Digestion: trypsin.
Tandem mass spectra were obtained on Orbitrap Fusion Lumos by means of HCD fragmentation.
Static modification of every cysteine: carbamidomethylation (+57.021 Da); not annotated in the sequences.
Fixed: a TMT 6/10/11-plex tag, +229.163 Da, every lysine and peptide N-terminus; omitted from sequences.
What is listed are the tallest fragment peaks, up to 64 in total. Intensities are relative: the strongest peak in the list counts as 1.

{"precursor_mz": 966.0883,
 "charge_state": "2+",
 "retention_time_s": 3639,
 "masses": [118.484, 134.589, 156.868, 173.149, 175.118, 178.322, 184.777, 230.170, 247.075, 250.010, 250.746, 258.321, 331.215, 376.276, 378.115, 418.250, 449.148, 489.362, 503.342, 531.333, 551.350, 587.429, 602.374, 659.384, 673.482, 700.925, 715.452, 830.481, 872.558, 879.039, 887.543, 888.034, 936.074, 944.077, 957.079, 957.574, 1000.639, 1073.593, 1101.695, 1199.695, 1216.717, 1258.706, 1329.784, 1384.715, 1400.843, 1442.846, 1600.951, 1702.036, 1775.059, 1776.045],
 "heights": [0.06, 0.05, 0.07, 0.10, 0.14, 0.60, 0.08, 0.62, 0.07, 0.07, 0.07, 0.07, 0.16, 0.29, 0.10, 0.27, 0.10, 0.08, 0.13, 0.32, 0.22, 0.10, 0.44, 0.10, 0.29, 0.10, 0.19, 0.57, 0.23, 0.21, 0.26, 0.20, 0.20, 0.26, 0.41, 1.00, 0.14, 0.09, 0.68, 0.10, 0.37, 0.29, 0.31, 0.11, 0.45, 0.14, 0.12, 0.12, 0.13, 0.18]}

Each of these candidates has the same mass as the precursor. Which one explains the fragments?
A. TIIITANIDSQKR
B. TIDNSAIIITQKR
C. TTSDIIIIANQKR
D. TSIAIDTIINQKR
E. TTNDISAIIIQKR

It's D: TSIAIDTIINQKR. b and y ions that find a matching peak: 4 for A, 4 for B, 4 for C, 16 for D and 4 for E.

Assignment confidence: 0.99
Annotated peaks: 175.118 (y1), 1000.639 (y6), 1101.695 (y7), 551.350 (y7²⁺), 1216.717 (y8), 1329.784 (y9), 1400.843 (y10), 700.925 (y10²⁺), 1600.951 (y12), 331.215 (b1), 418.250 (b2), 531.333 (b3), 602.374 (b4), 715.452 (b5), 830.481 (b6), 879.039 (b12²⁺), 1199.695 (y8-NH3), 503.342 (a3), 957.079 (precursor-H2O²⁺), 957.574 (precursor-NH3²⁺), 230.170 (cleaved tag)